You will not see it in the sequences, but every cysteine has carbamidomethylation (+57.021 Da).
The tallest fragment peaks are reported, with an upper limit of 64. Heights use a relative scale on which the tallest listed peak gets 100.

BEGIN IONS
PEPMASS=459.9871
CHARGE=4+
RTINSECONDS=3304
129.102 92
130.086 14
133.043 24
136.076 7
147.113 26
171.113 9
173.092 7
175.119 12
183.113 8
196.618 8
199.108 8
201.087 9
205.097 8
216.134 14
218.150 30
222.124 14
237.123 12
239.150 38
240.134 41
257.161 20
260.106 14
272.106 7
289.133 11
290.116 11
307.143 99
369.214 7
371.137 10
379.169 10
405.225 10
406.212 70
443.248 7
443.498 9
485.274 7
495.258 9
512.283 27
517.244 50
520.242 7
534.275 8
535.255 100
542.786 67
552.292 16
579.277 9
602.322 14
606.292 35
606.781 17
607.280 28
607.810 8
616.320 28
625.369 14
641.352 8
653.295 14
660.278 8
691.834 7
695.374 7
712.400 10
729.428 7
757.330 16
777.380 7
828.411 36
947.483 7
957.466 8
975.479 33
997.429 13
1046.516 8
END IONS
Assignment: KQPTGLSKEDFAEVCK
Estimated probability: 99%
Modified residues: only the fixed ones
Chemical formula: C79H129N21O27S
Calculated mass: 1835.9087 Da
Precursor mass error: +5.7 ppm
Matched intensity: 71%
Bonds covered: 13 of 15
From protein: Multiple myeloma tumor-associated protein 2 (MMTAG2, Q9BU76)
Position in protein: 89-104
Taxon: Homo sapiens
Stretches of unproven order: K1-Q2, P3-T4
Interpreted peaks:
129.102 → y1-H2O
130.086 → y1-NH3
133.043 → Imm-C(cam)
147.113 → y1
171.113 → GL internal
173.092 → AE-CO internal
199.108 → PT internal
201.087 → AE internal
216.134 → SK internal
239.150 → b2-H2O
240.134 → b2-NH3
257.161 → b2
260.106 → VC internal
289.133 → y2-H2O
290.116 → y2-NH3
307.143 → y2
369.214 → PTGL internal
406.212 → y3
485.274 → b9++
495.258 → b5-NH3
512.283 → b5
517.244 → y4-H2O
520.242 → KEDF internal
534.275 → b10-NH3++
535.255 → y4
542.786 → b10++
606.292 → y5
606.781 → y10++
607.810 → b11-NH3++
616.320 → b11++
625.369 → b6
691.834 → y12++
695.374 → b7-NH3
712.400 → b7
997.429 → y8

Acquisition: The origin of the sample is Homo sapiens. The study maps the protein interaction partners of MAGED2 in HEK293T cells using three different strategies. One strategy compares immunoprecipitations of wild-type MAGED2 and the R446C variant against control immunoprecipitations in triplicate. Sample details: strain: HEK293T; material: cells. For digestion, trypsin was used. For these spectra the fragmentation method was HCD.